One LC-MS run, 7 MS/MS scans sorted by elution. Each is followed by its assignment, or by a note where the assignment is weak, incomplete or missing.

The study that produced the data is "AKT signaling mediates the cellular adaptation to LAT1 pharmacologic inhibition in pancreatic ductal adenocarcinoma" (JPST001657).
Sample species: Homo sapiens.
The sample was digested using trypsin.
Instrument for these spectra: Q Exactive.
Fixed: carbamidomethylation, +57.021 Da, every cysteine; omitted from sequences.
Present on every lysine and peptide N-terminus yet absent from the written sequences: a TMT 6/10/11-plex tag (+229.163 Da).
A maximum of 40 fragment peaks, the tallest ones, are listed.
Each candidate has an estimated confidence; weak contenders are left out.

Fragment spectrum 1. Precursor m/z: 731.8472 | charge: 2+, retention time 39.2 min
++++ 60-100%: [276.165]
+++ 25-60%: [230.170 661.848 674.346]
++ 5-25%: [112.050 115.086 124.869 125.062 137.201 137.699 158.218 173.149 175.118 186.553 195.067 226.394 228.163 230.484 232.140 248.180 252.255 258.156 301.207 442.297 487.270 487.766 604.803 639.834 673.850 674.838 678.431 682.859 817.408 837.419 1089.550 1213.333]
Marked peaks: 175.118 = y1; 230.170 = tag ion; 258.156 = y2-H2O; 276.165 = y2; 301.207 = b1; 487.270 = b3; 487.766 = b7-H3PO4^2; 682.859 = precursor-H3PO4^2; 1089.550 = b8-H3PO4
Best hit: AGETRFT[+79.9663]DTR
Probability: 60%
Next best: AGET[+79.9663]RFTDTR (prob. 35%)
These differ only in where the modification sits.
Measured neutral mass: 1461.680 Da

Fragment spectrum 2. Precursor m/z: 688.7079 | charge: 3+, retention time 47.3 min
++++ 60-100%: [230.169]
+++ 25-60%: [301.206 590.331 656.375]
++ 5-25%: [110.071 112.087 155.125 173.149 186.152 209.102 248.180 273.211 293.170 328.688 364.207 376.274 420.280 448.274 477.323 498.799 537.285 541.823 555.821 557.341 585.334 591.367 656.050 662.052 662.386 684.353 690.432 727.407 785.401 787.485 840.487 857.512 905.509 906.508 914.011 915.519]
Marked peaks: 110.071 = imm(H); 112.087 = imm(R-NH3); 209.102 = HA internal; 230.169 = tag ion; 273.211 = a1; 293.170 = b3^2; 301.206 = b1; 328.688 = b4^2; 364.207 = b5^2; 376.274 = y1; 420.280 = a2; 448.274 = b2; 477.323 = y2; 498.799 = b7^2; 555.821 = b8^2; 557.341 = a3; 585.334 = b3; 590.331 = b9-H3PO4^2; 591.367 = y3; 656.050 = precursor-H3PO4^3; 656.375 = b4; 690.432 = y4; 727.407 = b5; 785.401 = b12-H2O^2; 787.485 = y5; 840.487 = b6
Best hit: AFHAALRNS[+79.9663]PVNTK
Probability: 99%
Next best: nothing close
Theoretical neutral mass: 2063.1083 Da
Measured neutral mass: 2063.102 Da

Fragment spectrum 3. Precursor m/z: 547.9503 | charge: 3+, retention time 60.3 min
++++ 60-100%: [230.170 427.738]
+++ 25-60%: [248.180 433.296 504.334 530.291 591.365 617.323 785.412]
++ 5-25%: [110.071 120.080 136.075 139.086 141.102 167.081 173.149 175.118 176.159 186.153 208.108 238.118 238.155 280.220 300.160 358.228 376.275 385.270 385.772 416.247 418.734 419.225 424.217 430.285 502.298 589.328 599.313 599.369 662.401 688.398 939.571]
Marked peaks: 230.170 = tag ion; 376.275 = y1; 416.247 = b1; 433.296 = y2; 502.298 = a2; 504.334 = y3; 530.291 = b2; 589.328 = a3; 591.365 = y4; 599.313 = b3-H2O; 617.323 = b3; 662.401 = y5; 785.412 = b5-H3PO4
Best hit: WNSVS[+79.9663]PASAGK
Probability: 98%
Next best: nothing close
Theoretical neutral mass: 1640.8329 Da
Measured neutral mass: 1640.829 Da

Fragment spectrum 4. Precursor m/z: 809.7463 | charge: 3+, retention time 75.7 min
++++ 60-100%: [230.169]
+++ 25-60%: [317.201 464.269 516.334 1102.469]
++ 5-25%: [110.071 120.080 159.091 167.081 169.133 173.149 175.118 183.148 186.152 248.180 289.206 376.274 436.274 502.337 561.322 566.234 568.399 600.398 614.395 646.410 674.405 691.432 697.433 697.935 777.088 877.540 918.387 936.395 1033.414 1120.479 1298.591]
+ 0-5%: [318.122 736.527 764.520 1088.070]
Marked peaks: 120.080 = imm(F); 159.091 = imm(W); 175.118 = y1; 230.169 = tag ion; 289.206 = a1; 317.201 = b1; 318.122 = y2-NH3; 436.274 = a2; 464.269 = b2; 516.334 = b5^2; 561.322 = b3; 566.234 = y5; 568.399 = PIK internal; 614.395 = b7^2; 646.410 = a4; 674.405 = b4; 697.433 = b9-H3PO4^2; 697.935 = b9-H3PO4^2 M+1; 764.520 = PIKPV internal; 777.088 = precursor-H3PO4^3; 918.387 = y8-H2O; 936.395 = y8; 1102.469 = y10-H3PO4; 1298.591 = y12-H3PO4
Best hit: SFPIKPVPS[+79.9663]PSWSGSCR
Probability: 99%
Next best: nothing close
Theoretical neutral mass: 2426.2223 Da
Measured neutral mass: 2426.217 Da

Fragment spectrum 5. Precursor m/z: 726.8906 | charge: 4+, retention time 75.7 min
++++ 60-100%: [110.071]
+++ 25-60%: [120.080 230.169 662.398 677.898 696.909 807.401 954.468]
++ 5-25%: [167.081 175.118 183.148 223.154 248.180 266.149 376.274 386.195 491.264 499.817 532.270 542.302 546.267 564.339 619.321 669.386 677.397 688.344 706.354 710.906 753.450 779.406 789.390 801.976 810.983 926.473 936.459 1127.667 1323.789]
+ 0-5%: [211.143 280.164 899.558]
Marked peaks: 110.071 = imm(H); 120.080 = imm(F); 175.118 = y1; 183.148 = IP-CO internal; 211.143 = IP internal; 230.169 = tag ion; 491.264 = b3; 499.817 = y7^2; 542.302 = y5; 546.267 = b8^2; 564.339 = y8^2; 619.321 = b4; 662.398 = y10^2; 688.344 = b5-H2O; 696.909 = y11-H3PO4^2; 706.354 = b5; 753.450 = y12-H3PO4^2; 779.406 = a6; 789.390 = b6-H2O; 801.976 = y13-H3PO4^2; 807.401 = b6; 899.558 = y6; 926.473 = a7; 936.459 = b7-H2O; 954.468 = b7; 1127.667 = y8; 1323.789 = y10
Best hit: SSSQSTFHIPLS[+79.9663]PVEVKPGNVR
Probability: 99%
Next best: nothing close
Theoretical neutral mass: 2903.5312 Da
Measured neutral mass: 2903.533 Da

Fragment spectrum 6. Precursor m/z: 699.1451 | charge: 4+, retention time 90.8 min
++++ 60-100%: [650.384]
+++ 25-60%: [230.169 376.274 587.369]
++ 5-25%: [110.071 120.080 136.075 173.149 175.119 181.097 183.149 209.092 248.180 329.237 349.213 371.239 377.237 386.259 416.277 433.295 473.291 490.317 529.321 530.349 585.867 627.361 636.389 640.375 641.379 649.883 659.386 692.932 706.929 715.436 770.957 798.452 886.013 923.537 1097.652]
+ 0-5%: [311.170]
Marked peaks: 120.080 = imm(F); 230.169 = tag ion; 376.274 = y1; 377.237 = b1; 416.277 = b3^2; 473.291 = y2-NH3; 490.317 = y2; 529.321 = b5^2; 585.867 = b6^2; 587.369 = y3; 641.379 = b7-H2O^2; 650.384 = b7^2; 706.929 = b8^2; 770.957 = b9^2; 886.013 = b11-H3PO4^2; 923.537 = PKPELE internal
Best hit: FPKPELEIQFT[+79.9663]PLQPNK
Probability: 99%
Next best: nothing close
Theoretical neutral mass: 2792.5486 Da
Measured neutral mass: 2792.551 Da

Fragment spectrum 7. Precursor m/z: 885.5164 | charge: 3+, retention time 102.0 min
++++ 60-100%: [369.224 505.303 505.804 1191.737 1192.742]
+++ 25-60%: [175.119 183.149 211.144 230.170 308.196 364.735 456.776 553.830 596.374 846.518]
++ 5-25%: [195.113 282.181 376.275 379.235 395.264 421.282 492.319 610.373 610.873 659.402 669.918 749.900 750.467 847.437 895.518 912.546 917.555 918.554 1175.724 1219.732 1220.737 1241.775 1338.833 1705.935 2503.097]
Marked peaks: 175.119 = y1; 183.149 = PL-CO internal; 195.113 = PP internal; 211.144 = PL internal; 230.170 = tag ion; 282.181 = LAP internal; 308.196 = PPL internal; 369.224 = y3; 395.264 = PLLA internal; 421.282 = LPPL internal; 456.776 = b6^2; 492.319 = PPLLA internal; 505.303 = b7^2; 505.804 = b7^2 M+1; 553.830 = b8^2; 610.373 = b9^2; 610.873 = b9^2 M+1; 846.518 = y8-H3PO4; 847.437 = y7; 895.518 = b6-NH3; 912.546 = b6; 917.555 = y9-H3PO4; 918.554 = y9-H3PO4 M+1; 1191.737 = b21-H3PO4^2; 1219.732 = b9
Best hit: IRQEVGPPLPPLLAPLIAT[+79.9663]PPR
Probability: 90%
Next best: nothing close
Theoretical neutral mass: 2653.5287 Da
Measured neutral mass: 2653.527 Da